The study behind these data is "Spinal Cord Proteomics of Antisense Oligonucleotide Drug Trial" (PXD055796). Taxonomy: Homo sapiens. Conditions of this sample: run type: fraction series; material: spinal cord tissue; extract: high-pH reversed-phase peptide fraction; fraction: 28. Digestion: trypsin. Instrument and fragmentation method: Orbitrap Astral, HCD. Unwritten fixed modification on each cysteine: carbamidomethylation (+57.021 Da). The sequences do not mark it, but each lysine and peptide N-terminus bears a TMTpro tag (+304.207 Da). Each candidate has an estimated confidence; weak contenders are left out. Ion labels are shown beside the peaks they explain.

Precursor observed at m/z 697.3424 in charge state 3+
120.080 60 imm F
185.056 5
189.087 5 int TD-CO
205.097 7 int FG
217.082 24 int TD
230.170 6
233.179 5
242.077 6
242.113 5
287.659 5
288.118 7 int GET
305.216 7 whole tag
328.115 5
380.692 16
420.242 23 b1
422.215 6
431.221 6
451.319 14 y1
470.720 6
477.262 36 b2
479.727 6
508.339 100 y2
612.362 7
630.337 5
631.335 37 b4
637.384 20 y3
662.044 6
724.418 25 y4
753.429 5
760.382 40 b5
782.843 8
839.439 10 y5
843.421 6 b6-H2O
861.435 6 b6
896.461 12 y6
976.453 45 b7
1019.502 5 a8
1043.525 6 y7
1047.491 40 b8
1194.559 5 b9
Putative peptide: DGPGETDAFGN[Deamidated]SEGK
Match probability: 0.99
Elemental formula: C76[13C]14H138N18[15N]4O34 | Theoretical neutral mass: 2089.0097 Da | Precursor error: -2.1 ppm | Source protein: Glutaminase kidney isoform, mitochondrial (GLS, O94925) | Location: 107-121 | Species: Homo sapiens | Neutral mass: 2089.005 Da | Order not fixed by the main ion series: P3-G4